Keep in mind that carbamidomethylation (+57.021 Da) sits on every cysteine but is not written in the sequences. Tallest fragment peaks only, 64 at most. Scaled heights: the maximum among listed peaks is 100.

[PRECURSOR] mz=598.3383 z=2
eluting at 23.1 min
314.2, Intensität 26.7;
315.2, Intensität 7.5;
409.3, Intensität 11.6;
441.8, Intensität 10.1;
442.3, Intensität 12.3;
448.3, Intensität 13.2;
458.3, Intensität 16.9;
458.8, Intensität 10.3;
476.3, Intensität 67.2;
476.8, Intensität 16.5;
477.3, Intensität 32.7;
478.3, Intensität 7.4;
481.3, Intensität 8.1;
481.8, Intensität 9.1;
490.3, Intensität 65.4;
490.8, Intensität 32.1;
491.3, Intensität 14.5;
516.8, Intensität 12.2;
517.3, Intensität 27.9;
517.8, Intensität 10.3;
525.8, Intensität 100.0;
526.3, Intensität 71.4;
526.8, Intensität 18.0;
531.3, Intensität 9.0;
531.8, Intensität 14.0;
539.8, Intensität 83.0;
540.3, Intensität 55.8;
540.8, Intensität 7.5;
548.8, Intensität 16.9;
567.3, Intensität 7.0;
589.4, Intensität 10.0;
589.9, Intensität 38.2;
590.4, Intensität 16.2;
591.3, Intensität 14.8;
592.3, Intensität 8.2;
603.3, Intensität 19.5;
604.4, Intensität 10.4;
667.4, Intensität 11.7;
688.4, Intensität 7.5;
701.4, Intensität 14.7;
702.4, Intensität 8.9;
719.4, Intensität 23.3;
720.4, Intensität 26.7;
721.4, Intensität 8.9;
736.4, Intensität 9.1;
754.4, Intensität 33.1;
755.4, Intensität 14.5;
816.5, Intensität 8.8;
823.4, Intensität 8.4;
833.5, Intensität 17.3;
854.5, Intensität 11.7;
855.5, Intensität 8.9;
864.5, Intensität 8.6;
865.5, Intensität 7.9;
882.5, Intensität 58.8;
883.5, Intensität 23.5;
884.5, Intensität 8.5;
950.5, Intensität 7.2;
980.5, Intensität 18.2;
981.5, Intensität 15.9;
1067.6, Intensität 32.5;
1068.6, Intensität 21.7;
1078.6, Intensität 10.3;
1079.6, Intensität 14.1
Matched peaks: 314.2: y3 +PVV, 477.3: y4 +Y, 592.3: y5 +D, 720.4: y6 +K, 833.5: y7 +I, 980.5: y8 +F, 490.8: y8^2+, 1067.6: y9 +S, 476.3: b4, 719.4: b6 +KD, 882.5: b7 +Y, 490.3: b8^2+ +P, 1078.6: b9 +V, 539.8: b9^2+, 816.5: y7-NH3, 458.3: b4-H2O, 701.4: b6-H2O, 864.5: b7-H2O, 448.3: a4, 854.5: a7, 589.4: prec-H2O^2+, 478.3: y4 isotope, 721.4: y6 isotope, 883.5: b7 isotope, 1068.6: y9 isotope
Peptide matches: {"KSFIKDYPVV": "99%"}
Modified residues: none | Monoisotopic mass: 1194.6649 Da | Error: -2.4 ppm | Matched intensity: 48% | Bond coverage: 9 of 9 | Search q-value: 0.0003 | Protein match: Alpha-enolase (ENO1, P06733) | Position in protein: 281-290 | Taxon: Homo sapiens | Measured neutral mass: 1194.662 Da | Cleavage: one end was not made by the enzyme | Order not shown by the fragments: none

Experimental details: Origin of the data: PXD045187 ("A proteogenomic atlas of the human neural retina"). Sample: Homo sapiens. The peptides result from digestion with chymotrypsin. Instrument of acquisition: timsTOF Pro 2. Fragment masses are of low resolution, good to about 0.5 m/z.